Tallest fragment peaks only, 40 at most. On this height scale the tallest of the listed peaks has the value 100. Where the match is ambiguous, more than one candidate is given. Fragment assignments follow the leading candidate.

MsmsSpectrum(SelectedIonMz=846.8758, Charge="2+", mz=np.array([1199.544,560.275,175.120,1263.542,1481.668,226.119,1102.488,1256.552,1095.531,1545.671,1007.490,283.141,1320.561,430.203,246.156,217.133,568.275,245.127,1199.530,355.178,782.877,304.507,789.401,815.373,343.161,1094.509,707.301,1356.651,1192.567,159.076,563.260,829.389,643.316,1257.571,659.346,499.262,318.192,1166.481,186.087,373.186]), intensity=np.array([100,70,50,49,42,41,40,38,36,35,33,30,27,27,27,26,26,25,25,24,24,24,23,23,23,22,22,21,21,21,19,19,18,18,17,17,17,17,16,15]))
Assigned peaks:
175.120 y(1) +R
563.260 y(5)
707.301 y(7) +GS
1166.481 y(11)
1263.542 y(12) +P
1320.561 y(13) +G
1545.671 y(15) +PQ
245.127 b(2) +FP
373.186 b(3) +Q
430.203 b(4) +G
499.262 y(5)-CH4SO
643.316 y(7)-CH4SO
1102.488 y(11)-CH4SO
1199.544 y(12)-CH4SO
1481.668 y(15)-CH4SO
355.178 b(3)-H2O
217.133 a(2)
283.141 internal-PQG
Best hit: FPQGPPSQM[Oxidation]GSPM[Oxidation]GSR (near certain, 99%)
Elemental formula: C70H109N21O24S2
Calculated mass: 1691.7396 Da
Explained intensity: 50%
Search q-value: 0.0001
From protein: Paraspeckle component 1 (PSPC1, Q8WXF1)
Residues: 467-482

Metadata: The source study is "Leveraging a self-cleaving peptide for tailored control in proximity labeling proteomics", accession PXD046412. Sample: Homo sapiens. The study tests a T2A self-cleaving peptide and a non-cleavable mutant as matched controls for TurboID proximity labeling, so that the protein of interest is present in both experimental and control setups. It is applied to find interactors of the glucocorticoid receptor and the SARS-CoV-2 nucleocapsid and NSP7 proteins in doxycycline-inducible human cells. Sample conditions: material: cells; extract: streptavidin pull-down of biotinylated proteins. Digested with trypsin. For these measurements the instrument was Q Exactive HF. These are deconvoluted peaks, so an ion of higher charge, the precursor included, can appear at its 1+ m/z.